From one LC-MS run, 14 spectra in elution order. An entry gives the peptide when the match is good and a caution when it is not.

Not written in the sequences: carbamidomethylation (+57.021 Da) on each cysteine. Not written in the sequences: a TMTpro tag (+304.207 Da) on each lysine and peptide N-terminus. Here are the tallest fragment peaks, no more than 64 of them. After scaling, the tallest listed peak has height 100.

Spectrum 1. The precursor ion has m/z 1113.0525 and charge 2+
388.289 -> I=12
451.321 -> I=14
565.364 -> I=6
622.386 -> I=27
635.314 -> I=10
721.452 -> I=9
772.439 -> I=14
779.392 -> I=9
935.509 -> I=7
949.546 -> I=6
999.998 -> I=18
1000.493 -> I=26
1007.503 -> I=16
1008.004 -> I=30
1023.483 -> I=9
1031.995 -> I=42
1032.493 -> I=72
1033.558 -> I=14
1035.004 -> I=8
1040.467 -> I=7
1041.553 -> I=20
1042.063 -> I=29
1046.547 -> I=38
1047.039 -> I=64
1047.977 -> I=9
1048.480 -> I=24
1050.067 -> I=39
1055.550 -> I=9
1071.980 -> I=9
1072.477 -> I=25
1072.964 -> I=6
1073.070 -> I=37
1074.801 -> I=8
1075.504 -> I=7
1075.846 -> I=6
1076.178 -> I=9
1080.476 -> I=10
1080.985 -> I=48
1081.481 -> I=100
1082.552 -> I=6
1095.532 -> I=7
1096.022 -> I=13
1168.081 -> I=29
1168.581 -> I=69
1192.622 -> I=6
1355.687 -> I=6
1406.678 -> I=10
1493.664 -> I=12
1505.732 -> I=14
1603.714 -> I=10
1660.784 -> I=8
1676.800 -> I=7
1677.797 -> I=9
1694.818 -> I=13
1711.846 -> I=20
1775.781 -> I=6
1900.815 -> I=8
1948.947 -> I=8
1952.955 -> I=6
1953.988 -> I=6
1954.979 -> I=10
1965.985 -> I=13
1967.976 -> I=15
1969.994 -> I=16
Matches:
- QNRS[+79.9663]YENNNVGNK (very high)
Calculated monoisotopic mass: 2224.0883 Da
Error: +1.0 ppm
Bonds covered: 7 of 12
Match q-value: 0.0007
Protein match: Uncharacterized protein (PF3D7_1419400, Q8ILQ6)
Order not shown by the fragments: Q1-S4, E6-N7
Assignments:
1046.547 → y7-17
622.386 → y3
1505.732 → b10-98
451.321 → y1
772.439 → b4-98
1406.678 → b9-98
1603.714 → b10
721.452 → y4
1677.797 → b12-98 13C
1660.784 → y11-18
1676.800 → b12-98
935.509 → b5-98
1192.622 → y8
1355.687 → y9
565.364 → y2
949.546 → y6

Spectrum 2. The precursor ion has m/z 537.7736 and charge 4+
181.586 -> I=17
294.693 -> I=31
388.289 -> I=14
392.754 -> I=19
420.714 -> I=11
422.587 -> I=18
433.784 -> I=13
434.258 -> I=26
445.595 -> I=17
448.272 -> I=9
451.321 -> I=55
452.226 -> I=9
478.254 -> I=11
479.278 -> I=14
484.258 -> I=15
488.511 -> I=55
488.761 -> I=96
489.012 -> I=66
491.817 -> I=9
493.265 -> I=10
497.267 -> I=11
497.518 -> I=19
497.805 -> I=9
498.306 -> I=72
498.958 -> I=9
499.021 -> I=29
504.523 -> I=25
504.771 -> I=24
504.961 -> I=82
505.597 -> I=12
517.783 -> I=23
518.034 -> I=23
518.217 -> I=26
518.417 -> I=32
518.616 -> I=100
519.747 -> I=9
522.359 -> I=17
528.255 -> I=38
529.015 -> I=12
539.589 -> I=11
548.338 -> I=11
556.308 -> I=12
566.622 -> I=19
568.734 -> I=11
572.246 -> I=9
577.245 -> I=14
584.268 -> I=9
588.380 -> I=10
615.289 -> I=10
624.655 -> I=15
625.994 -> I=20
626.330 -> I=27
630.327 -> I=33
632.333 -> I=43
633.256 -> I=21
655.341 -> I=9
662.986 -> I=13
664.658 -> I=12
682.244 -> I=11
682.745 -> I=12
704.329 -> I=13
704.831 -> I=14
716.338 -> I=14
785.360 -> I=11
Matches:
- KEENRS[+79.9663]TYYNR (high)
Calculated monoisotopic mass: 2147.0658 Da
Error: -0.2 ppm
Bonds covered: 6 of 10
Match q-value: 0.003
Protein match: VPS13 domain-containing protein, putative (PF3D7_1346400, C0H5H6)
Order not shown by the fragments: K1-E2, N4-R5, Y9-R11
Assignments:
498.306 → b3^2
528.255 → y8-98^2
633.256 → y9-17^2
422.587 → b5^3
577.245 → y8^2
716.338 → y5
433.784 → b2^2
785.360 → y6-98
568.734 → y8-17^2
478.254 → b6^3
615.289 → y4
452.226 → y3

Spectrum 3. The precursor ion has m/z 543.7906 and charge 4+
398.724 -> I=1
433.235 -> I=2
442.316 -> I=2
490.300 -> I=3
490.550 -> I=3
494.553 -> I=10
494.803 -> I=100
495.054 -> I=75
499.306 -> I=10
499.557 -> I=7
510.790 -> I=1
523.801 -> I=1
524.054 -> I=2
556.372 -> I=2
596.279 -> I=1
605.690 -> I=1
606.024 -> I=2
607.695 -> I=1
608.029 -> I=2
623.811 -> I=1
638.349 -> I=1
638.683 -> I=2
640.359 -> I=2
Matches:
- S[+79.9663]REHS[+79.9663]LDKK (high)
Calculated monoisotopic mass: 2171.1323 Da
Error: +0.5 ppm
Bonds covered: 2 of 8
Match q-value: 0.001
Protein match: Allantoicase domain-containing protein (PF3D7_0729100, C0H4Q1)
Order not shown by the fragments: S1-S5, L6-D7
Assignments:
556.372 → y4^2
442.316 → y2^2
596.279 → b7-98^2
398.724 → b4-98^2

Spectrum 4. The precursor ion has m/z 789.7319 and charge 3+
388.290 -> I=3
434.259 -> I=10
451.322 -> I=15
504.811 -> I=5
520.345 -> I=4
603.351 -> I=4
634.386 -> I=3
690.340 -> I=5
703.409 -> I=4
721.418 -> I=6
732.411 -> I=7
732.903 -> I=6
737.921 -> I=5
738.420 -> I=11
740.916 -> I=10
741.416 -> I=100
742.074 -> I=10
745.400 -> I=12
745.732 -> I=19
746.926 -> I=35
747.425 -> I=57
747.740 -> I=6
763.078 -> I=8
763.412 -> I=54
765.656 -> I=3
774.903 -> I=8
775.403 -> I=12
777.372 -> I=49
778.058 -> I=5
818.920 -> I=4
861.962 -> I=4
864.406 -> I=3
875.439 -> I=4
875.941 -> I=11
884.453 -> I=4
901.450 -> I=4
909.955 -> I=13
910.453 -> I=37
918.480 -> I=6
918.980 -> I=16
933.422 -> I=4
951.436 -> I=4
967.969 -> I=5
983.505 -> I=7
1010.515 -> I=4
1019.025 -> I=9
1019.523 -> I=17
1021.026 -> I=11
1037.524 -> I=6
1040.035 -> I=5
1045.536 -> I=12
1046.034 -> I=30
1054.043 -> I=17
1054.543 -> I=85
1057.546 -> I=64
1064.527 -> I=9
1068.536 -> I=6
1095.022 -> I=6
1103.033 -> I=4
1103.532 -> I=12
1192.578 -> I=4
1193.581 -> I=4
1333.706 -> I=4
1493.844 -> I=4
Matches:
- ENNDSSIQSIRSNS[+79.9663]K (high)
Calculated monoisotopic mass: 2366.1724 Da
Error: +0.6 ppm
Bonds covered: 10 of 14
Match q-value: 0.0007
Protein match: Coronin (PF3D7_1251200, Q8I4S2)
Order not shown by the fragments: N3-D4, S9-R11, S12-N13
Assignments:
747.425 → y11-98^2 13C
777.372 → b4
910.453 → y13^2
746.926 → y11-98^2
451.322 → y1
909.955 → b14-98^2
775.403 → b11^2 13C
434.259 → b1
1064.527 → b7
774.903 → b11^2
918.480 → y14-98^2
721.418 → y4-98
520.345 → y2-98
901.450 → y13-18^2
1193.581 → b8 13C
951.436 → b6
1192.578 → b8
933.422 → b6-18
875.439 → b13^2
603.351 → y8-98^2
703.409 → y10-98^2
864.406 → b5
634.386 → y3-98

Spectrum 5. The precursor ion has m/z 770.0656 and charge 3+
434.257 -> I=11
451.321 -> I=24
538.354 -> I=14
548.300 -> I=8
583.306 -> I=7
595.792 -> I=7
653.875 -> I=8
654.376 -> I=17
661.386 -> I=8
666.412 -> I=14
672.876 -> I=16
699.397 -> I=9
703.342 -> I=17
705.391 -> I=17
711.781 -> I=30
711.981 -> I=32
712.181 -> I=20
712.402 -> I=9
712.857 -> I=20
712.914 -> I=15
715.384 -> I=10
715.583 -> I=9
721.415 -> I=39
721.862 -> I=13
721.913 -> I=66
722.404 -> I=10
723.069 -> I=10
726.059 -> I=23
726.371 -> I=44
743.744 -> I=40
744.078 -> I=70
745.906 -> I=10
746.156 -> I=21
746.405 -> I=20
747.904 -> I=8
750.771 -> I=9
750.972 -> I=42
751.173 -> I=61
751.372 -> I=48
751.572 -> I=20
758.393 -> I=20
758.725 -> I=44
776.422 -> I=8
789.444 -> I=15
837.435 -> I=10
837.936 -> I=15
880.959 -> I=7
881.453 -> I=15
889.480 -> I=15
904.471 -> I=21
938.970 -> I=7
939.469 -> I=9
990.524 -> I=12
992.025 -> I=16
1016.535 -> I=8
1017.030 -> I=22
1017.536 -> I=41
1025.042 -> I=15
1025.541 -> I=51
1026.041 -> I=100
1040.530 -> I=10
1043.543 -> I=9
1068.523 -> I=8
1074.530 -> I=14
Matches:
- ENINEISTNRS[+79.9663]QSK (low)
- ENINEIS[+79.9663]TNRSQSK (very low)
- ENINEIST[+79.9663]NRSQSK (very low)
Localization is not certain.
Protein match: FHA domain-containing protein, putative (PF3D7_1307800, Q8IEN7)
Assignments, taking the likeliest candidate:
451.321 → y1
904.471 → b5
666.412 → y3
538.354 → y2
434.257 → b1
548.300 → b2
653.875 → y9-98^2
661.386 → b3

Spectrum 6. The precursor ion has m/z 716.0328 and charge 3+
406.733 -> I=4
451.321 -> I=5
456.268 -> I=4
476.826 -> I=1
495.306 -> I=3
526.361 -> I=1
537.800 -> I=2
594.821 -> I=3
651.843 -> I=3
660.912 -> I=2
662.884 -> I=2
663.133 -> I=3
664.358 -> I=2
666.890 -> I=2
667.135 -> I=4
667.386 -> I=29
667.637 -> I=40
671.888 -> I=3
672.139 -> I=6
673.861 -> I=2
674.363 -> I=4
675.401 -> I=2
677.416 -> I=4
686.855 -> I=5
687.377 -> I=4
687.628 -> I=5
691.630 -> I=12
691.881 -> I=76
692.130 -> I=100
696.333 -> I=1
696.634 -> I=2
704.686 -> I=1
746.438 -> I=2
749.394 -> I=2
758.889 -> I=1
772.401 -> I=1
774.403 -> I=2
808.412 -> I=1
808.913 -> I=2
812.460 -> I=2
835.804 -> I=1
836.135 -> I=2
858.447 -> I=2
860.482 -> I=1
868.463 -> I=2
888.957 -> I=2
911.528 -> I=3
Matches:
- QIEHVYNNS[+79.9663]PEK (high)
Calculated monoisotopic mass: 2145.0753 Da
Error: +0.6 ppm
Bonds covered: 8 of 11
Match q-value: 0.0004
Protein match: Translation-enhancing factor (PF3D7_0202400, O96127)
Order not shown by the fragments: Q1-E3, P10-E11
Assignments:
451.321 → y1
406.733 → b4^2
456.268 → b5^2
677.416 → y3
651.843 → b8^2
911.528 → b5
594.821 → b7^2
812.460 → b4
537.800 → b6^2
675.401 → b3
746.438 → y4-98
860.482 → y5-98

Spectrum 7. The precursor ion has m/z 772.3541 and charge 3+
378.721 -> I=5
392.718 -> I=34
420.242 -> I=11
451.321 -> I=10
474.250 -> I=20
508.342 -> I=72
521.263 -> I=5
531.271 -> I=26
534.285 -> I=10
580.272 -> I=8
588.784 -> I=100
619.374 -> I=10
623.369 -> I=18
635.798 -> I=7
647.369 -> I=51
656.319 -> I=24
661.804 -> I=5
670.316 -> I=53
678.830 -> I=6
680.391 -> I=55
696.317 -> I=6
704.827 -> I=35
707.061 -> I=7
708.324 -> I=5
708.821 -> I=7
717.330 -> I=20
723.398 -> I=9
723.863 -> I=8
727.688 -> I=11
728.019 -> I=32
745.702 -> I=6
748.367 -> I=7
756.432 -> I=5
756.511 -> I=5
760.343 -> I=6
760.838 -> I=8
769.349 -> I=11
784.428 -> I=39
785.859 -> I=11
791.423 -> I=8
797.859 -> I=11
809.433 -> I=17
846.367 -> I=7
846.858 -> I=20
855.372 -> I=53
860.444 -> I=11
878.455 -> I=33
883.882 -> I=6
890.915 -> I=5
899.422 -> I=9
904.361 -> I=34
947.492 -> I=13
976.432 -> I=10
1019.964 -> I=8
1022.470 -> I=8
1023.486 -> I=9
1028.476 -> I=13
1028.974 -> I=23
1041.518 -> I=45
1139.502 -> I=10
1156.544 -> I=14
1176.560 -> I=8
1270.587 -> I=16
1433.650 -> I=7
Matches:
- DNIHYNDYS[+79.9663]EGDGK (very high)
Calculated monoisotopic mass: 2314.0400 Da
Error: +0.2 ppm
Bonds covered: 13 of 13
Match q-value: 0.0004
Protein match: C2 domain-containing protein (PF3D7_0208100.1, O96168)
Order not shown by the fragments: none
Assignments:
588.784 → b7^2
508.342 → y2
680.391 → y4
670.316 → b8^2
855.372 → b12-98^2
647.369 → b3
1041.518 → y7-98
784.428 → b4
704.827 → b9-98^2
904.361 → b12^2
392.718 → b4^2
878.455 → y6-98
531.271 → b6^2
717.330 → y10-98^2
474.250 → b5^2
623.369 → y3
809.433 → y5
1270.587 → y9-98
1156.544 → y8-98
947.492 → b5
769.349 → b10-98^2
420.242 → b1
797.859 → b11-98^2
785.859 → y11-98^2
976.432 → y6
451.321 → y1
534.285 → b2
1139.502 → y7
619.374 → a3
899.422 → y13-98^2
580.272 → b7-17^2
791.423 → y5-18
1176.560 → b7
635.798 → y9-98^2
1433.650 → y10-98
883.882 → b13-98^2
756.432 → a4
661.804 → b8-17^2
521.263 → y7-98^2

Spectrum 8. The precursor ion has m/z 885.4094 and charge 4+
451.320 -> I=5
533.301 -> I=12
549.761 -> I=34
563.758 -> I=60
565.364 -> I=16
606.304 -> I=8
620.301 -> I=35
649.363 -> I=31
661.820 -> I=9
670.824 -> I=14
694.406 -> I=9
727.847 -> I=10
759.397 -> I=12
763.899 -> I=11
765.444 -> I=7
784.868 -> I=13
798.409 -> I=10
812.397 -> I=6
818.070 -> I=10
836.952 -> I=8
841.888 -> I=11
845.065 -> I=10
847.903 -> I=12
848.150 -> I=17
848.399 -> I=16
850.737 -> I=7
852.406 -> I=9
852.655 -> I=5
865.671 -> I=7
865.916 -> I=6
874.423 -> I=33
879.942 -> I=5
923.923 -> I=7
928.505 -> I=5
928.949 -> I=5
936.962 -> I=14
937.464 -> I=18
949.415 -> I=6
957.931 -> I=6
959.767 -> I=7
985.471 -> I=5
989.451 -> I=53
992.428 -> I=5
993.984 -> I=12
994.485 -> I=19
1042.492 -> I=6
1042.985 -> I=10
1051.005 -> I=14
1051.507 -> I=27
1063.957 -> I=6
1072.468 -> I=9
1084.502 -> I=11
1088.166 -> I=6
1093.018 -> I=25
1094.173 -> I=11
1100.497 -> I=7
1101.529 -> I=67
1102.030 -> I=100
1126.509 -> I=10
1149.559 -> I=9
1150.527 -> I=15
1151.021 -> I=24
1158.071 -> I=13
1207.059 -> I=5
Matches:
- NNPEDDHITNNNYS[+79.9663]NDVNRYAENK (very high)
Calculated monoisotopic mass: 3537.6043 Da
Error: +1.2 ppm
Bonds covered: 17 of 23
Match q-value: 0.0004
Protein match: Uncharacterized protein (PF3D7_1312800, Q8IEJ4)
Order not shown by the fragments: N1-N2, P3-E4, Y13-S14, N15-D16, V17-R19
Assignments:
1102.030 → y16-98^2 13C
1101.529 → y16-98^2
563.758 → b7^2
989.451 → b6
620.301 → b8^2
874.423 → b5
649.363 → y8^2
1051.507 → y15-98^2 13C
1151.021 → y16^2 13C
994.485 → y14-98^2 13C
937.464 → y13-98^2 13C
565.364 → y2
1150.527 → y16^2
1051.005 → y15-98^2
936.962 → y13-98^2
670.824 → b9^2
1158.071 → y17-98^2
784.868 → b11^2
759.397 → b4
993.984 → y14-98^2
533.301 → b2
841.888 → b12^2
763.899 → y10^2
798.409 → y11-98^2
727.847 → b10^2
1126.509 → b7
694.406 → y3
661.820 → b9-18^2
1072.468 → b16-98^2
765.444 → y4
850.737 → y18^3
957.931 → b14-98^2
879.942 → y12-98^2
928.505 → y5
451.320 → y1
1207.059 → y17^2

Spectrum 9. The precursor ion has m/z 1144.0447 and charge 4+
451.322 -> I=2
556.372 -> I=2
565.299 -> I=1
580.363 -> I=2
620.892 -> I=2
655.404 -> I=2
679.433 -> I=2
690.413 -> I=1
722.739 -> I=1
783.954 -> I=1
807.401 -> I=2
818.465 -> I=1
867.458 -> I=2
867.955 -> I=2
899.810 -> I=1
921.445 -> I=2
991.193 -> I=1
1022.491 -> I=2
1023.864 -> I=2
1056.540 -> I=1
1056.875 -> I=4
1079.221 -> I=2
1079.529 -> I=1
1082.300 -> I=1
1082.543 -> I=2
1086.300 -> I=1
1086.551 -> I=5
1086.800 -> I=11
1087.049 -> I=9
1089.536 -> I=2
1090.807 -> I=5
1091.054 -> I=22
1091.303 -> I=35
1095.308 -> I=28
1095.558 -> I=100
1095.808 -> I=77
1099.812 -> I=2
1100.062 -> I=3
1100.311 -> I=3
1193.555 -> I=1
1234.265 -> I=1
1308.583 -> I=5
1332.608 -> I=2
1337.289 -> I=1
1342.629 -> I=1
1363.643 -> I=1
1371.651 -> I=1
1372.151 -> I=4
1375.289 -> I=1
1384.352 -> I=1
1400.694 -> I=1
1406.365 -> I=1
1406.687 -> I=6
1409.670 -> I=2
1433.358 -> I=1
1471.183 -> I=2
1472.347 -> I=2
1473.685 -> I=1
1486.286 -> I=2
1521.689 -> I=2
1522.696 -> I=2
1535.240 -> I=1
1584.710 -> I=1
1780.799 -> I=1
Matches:
- MENQNTGNDVNSGNSENAEKS[+79.9663]EQS[+79.9663]EKVEK (moderate)
- MENQNTGNDVNS[+79.9663]GNSENAEKSEQS[+79.9663]EKVEK (very low)
- MENQNTGNDVNSGNS[+79.9663]ENAEKSEQS[+79.9663]EKVEK (very low)
Localization is not certain.
Protein match: DnaJ protein, putative (PF3D7_1473200, Q8IKA6)
Assignments, taking the likeliest candidate:
1308.583 → b9
1372.151 → b20^2 13C
655.404 → y6-98^2
1522.696 → b11 13C
679.433 → y3
451.322 → y1
580.363 → y2
921.445 → b5
867.955 → y9-98^2 13C
1521.689 → b11
620.892 → y5^2
556.372 → y4^2
1022.491 → b6
867.458 → y9-98^2
807.401 → b4
1193.555 → b8
1371.651 → b20^2
565.299 → b2
783.954 → y8-98^2

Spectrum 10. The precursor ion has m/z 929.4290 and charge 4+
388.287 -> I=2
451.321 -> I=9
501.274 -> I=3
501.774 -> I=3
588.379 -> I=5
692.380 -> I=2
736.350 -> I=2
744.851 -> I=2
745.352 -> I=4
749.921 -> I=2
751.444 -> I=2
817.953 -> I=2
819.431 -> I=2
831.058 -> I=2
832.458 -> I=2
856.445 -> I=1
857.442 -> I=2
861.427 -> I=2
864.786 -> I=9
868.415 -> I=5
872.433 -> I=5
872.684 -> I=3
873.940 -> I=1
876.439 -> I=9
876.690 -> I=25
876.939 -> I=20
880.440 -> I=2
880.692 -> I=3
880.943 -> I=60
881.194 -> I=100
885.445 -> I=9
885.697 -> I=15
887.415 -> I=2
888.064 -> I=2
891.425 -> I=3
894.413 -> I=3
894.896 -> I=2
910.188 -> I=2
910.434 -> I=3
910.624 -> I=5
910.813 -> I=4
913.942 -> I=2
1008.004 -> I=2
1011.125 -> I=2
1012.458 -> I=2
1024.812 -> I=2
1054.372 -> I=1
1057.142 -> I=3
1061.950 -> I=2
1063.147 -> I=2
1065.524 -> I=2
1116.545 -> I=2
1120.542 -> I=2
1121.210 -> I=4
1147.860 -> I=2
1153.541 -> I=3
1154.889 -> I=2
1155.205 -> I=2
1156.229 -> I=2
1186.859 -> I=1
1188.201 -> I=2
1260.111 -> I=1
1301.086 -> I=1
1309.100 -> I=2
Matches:
- KYGS[+79.9663]NENLHVNS[+79.9663]DEENDSYYHK (moderate)
- KY[+79.9663]GS[+79.9663]NENLHVNSDEENDSYYHK (very low)
- KY[+79.9663]GSNENLHVNS[+79.9663]DEENDSYYHK (very low)
Localization is not certain.
Protein match: Uncharacterized protein (PF3D7_0521000, Q8I3Q2)
Assignments, taking the likeliest candidate:
451.321 → y1
588.379 → y2
745.352 → y9^2 13C
501.774 → y5^2 13C
501.274 → y5^2
751.444 → y3
857.442 → b9-18^2
744.851 → y9^2
692.380 → b7-98^2

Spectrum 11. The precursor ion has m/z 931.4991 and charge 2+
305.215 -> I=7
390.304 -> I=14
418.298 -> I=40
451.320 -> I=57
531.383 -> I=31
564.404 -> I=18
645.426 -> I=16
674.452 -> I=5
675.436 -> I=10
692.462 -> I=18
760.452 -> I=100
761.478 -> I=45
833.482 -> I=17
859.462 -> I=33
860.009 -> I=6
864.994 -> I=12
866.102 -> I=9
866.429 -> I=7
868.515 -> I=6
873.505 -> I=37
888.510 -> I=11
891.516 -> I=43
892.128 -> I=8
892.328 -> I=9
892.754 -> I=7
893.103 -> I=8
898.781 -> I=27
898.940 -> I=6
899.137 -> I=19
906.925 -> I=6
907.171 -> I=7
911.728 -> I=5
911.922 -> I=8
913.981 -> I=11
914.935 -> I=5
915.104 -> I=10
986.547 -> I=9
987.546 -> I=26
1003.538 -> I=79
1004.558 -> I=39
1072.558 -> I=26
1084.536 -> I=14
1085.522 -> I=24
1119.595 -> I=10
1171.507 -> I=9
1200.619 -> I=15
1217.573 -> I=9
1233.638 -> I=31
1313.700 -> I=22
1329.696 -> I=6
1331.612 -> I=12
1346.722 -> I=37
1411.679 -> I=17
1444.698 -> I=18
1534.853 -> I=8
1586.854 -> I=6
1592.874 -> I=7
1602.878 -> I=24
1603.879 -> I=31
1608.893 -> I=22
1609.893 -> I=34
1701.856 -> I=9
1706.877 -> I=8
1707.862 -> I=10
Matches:
- IINDQDS[+79.9663]QLK (very high)
Calculated monoisotopic mass: 1860.9843 Da
Error: -0.4 ppm
Bonds covered: 9 of 9
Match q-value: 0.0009
Protein match: Uncharacterized protein (PF3D7_1239800, Q8I525)
Order not shown by the fragments: none
Assignments:
760.452 → b4
1003.538 → b6
451.320 → y1
761.478 → y4-98
418.298 → b1
1346.722 → y9-98
859.462 → y4
531.383 → b2
1233.638 → y8-98
1072.558 → b7-98
1085.522 → y6-17
1313.700 → b9-98
1444.698 → y9
564.404 → y2
692.462 → y3
1411.679 → b9
645.426 → b3
1200.619 → b8-98
390.304 → a1
1084.536 → y6-18
1331.612 → y8
888.510 → b5
1119.595 → y7-98
675.436 → y3-17
1217.573 → y7
305.215 → tag ion
674.452 → y3-18

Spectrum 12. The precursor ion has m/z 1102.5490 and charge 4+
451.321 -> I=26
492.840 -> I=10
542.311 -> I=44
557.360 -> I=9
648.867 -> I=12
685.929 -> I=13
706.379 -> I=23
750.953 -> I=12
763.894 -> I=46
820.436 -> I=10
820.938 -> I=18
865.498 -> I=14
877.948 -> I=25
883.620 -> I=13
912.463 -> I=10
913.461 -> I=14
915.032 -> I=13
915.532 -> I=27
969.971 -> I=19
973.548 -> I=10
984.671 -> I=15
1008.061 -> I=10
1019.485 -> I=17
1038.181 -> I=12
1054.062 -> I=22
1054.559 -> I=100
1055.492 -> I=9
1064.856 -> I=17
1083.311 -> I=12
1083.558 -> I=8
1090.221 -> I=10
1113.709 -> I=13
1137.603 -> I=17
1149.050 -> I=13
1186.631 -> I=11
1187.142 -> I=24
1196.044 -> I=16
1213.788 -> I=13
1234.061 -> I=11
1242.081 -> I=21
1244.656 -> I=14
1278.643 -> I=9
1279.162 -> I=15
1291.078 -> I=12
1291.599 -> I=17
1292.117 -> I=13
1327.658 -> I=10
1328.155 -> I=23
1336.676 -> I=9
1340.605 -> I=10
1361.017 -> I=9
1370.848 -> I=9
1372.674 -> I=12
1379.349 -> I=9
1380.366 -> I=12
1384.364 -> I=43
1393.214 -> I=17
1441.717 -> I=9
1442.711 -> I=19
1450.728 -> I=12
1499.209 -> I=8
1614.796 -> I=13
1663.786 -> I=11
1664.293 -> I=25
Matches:
- ACKNNVDDLDS[+79.9663]DVEEADVTEESAVETKK (high)
Calculated monoisotopic mass: 4406.1830 Da
Error: -3.7 ppm
Bonds covered: 12 of 27
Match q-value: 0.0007
Protein match: Early transcribed membrane protein 5 (PF3D7_0532100, A0A5K1K7X4)
Order not shown by the fragments: A1-D7, L9-D10, S11-D12, V13-E15, A16-D17, T19-E21, S22-V24
Assignments:
915.532 → y11^2 13C
451.321 → y1
1187.142 → y16^2 13C
1328.155 → y18^2 13C
984.671 → y3
865.498 → y10^2
915.032 → y11^2
685.929 → y7^2
883.620 → y2
1113.709 → y4
1186.631 → y16^2
492.840 → y3^2
1327.658 → y18^2
1008.061 → y13^2
1370.848 → y7
1441.717 → y20^2
557.360 → y4^2
1499.209 → y21^2

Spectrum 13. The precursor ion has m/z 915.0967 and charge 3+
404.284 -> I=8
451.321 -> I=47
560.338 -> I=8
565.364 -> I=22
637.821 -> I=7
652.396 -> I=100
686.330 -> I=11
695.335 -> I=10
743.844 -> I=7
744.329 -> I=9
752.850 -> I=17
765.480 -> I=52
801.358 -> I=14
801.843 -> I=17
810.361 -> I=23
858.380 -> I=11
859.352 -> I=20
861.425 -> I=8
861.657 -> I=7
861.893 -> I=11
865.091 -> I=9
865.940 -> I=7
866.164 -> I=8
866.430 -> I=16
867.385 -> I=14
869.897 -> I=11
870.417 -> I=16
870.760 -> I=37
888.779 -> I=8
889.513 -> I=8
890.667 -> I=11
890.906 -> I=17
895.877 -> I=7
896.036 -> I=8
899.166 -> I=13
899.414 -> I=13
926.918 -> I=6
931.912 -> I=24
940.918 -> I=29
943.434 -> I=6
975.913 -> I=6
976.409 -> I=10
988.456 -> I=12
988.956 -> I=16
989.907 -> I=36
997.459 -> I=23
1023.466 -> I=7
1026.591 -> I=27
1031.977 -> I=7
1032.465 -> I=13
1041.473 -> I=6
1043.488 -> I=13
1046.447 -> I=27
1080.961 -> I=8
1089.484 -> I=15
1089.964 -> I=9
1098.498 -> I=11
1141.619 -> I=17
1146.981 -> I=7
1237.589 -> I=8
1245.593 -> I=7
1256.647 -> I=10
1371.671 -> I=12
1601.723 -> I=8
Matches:
- VSS[+79.9663]SLFHDDDDDNFISNK (moderate)
- VS[+79.9663]SSLFHDDDDDNFISNK (very low)
- VSSS[+79.9663]LFHDDDDDNFISNK (very low)
Localization is not certain.
Protein match: Replication factor C subunit 1 (PF3D7_0219600, O96271)
Assignments, taking the likeliest candidate:
652.396 → y3
765.480 → y4
451.321 → y1
989.907 → b14^2
940.918 → b14-98^2
1026.591 → y6
1046.447 → b15^2
997.459 → b15-98^2
810.361 → b12-98^2
565.364 → y2
859.352 → b12^2
1141.619 → y7
752.850 → b11-98^2
801.843 → b11^2
867.385 → b13-98^2
1043.488 → y15^2
1371.671 → y9
869.897 → y12^2
1256.647 → y8
695.335 → b10-98^2
1089.964 → b16^2
744.329 → b10^2
404.284 → b1
1080.961 → b16-18^2
560.338 → b3-98
1601.723 → y11
1146.981 → b17^2
637.821 → b9-98^2
943.434 → y13^2

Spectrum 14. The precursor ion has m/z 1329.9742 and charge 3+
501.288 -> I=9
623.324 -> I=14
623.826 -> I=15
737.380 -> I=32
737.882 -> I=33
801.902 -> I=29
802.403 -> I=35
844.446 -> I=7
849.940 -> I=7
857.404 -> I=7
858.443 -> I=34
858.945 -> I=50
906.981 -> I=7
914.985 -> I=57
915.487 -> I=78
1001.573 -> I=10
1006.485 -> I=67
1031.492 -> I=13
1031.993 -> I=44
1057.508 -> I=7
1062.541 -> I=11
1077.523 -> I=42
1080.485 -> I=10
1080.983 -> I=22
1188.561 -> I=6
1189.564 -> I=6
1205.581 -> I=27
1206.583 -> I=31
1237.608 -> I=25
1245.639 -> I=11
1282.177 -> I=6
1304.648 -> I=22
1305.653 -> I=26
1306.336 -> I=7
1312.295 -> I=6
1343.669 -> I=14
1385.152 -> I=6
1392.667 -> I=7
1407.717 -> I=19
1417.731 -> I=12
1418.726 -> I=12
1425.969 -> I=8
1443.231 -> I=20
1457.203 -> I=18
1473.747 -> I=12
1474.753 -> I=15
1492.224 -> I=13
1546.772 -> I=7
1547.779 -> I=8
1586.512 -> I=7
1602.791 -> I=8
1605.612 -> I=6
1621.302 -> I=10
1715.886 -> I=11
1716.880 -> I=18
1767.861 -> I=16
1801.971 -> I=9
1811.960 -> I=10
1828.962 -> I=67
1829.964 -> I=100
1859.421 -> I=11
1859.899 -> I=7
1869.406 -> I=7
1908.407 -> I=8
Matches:
- NRPLTDEDLDELLPS[+79.9663]EGYEIVQAPEEYEAIR (high)
Calculated monoisotopic mass: 3986.8999 Da
Error: +0.2 ppm
Bonds covered: 12 of 30
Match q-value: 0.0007
Protein match: Splicing factor 3B subunit 1, putative (PF3D7_0308900, O77327)
Order not shown by the fragments: N1-D6, E7-D8, L9-D10, P14-Y18, P24-R31
Assignments:
1829.964 → b13 13C
915.487 → b13^2 13C
1006.485 → y8
1828.962 → b13
914.985 → b13^2
858.945 → b12^2 13C
1077.523 → y9
802.403 → b11^2 13C
858.443 → b12^2
737.882 → b10^2 13C
737.380 → b10^2
1206.583 → y10 13C
801.902 → b11^2
1205.581 → y10
1305.653 → y11 13C
1080.983 → y18^2 13C
1304.648 → y11
1716.880 → b12 13C
1474.753 → b10 13C
623.826 → b8^2 13C
623.324 → b8^2
1031.492 → y18-98^2
1473.747 → b10
1418.726 → y12 13C
1417.731 → y12
1245.639 → b8
1062.541 → b16-98^2
1715.886 → b12
1001.573 → b6
1080.485 → y18^2
501.288 → b6^2
1547.779 → y13 13C
1602.791 → b11
1546.772 → y13
1189.564 → y10-17 13C
1188.561 → y10-17

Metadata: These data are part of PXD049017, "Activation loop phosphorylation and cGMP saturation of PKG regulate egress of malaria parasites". The sample analysed here came from Plasmodium falciparum 3D7. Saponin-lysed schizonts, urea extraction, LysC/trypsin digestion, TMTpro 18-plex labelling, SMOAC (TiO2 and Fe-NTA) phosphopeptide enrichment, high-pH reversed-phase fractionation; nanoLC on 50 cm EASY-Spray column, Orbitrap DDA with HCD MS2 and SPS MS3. The digest was prepared with trypsin. Instrument and fragmentation method: Orbitrap Eclipse, CID.